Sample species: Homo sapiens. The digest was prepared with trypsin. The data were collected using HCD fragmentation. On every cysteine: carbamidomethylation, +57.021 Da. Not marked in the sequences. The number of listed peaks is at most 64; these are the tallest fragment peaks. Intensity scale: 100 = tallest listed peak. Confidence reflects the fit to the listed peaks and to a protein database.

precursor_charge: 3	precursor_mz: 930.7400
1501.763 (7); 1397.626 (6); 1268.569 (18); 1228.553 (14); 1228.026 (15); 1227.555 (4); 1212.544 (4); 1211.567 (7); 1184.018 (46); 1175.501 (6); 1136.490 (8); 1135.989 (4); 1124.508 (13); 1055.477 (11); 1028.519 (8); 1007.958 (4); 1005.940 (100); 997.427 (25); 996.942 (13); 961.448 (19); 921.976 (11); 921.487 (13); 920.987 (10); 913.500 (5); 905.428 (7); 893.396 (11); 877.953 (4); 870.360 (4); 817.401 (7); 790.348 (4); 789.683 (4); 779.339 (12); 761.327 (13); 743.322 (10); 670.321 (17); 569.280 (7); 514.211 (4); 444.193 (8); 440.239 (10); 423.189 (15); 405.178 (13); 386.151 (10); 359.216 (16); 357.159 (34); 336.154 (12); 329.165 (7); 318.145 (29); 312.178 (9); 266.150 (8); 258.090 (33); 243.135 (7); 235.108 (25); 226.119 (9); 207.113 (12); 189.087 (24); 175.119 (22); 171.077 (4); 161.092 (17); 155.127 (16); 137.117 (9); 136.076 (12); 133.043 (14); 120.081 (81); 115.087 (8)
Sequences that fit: {"TSFSPCVPQCQTQGSYGSFTEQHR isolated at M+1": 0.90}
PTMs: only the fixed ones; Theoretical neutral mass: 2788.1970 Da; Intensity explained: 76%; Bond coverage: 15 of 23; Neutral mass: 2789.198 Da (M+1 peak); Order not fixed by the main ion series: T1-S2, P5-C6, P8-Q9, C10-Q13, G14-S15, G17-S18
What each peak is:
1501.763 (7) ?; 1397.626 (6) ?; 1268.569 (18) y11; 1228.553 (14) ?; 1228.026 (15) ?; 1227.555 (4) ?; 1212.544 (4) ?; 1211.567 (7) ?; 1184.018 (46) y20^2; 1175.501 (6) y20-17^2; 1136.490 (8) ?; 1135.989 (4) ?; 1124.508 (13) y9; 1055.477 (11) y18^2; 1028.519 (8) ?; 1007.958 (4) ?; 1005.940 (100) y17^2; 997.427 (25) y17-17^2; 996.942 (13) y17-18^2; 961.448 (19) y8; 921.976 (11) ?; 921.487 (13) ?; 920.987 (10) ?; 913.500 (5) ?; 905.428 (7) ?; 893.396 (11) y15^2; 877.953 (4) ?; 870.360 (4) ?; 817.401 (7) y6; 790.348 (4) ?; 789.683 (4) ?; 779.339 (12) b7; 761.327 (13) b7-18; 743.322 (10) ?; 670.321 (17) y5; 569.280 (7) y4; 514.211 (4) internal-PQCQ; 444.193 (8) internal-SPCV; 440.239 (10) y3; 423.189 (15) b4; 405.178 (13) b4-18; 386.151 (10) internal-PQC; 359.216 (16) ?; 357.159 (34) internal-PCV; 336.154 (12) b3; 329.165 (7) ?; 318.145 (29) b3-18; 312.178 (9) y2; 266.150 (8) ?; 258.090 (33) internal-PC; 243.135 (7) ?; 235.108 (25) internal-SF; 226.119 (9) internal-PQ; 207.113 (12) internal-SF-28; 189.087 (24) b2; 175.119 (22) y1; 171.077 (4) b2-18; 161.092 (17) a2; 155.127 (16) ?; 137.117 (9) ?; 136.076 (12) imm Y; 133.043 (14) imm C(cam); 120.081 (81) imm F; 115.087 (8) ?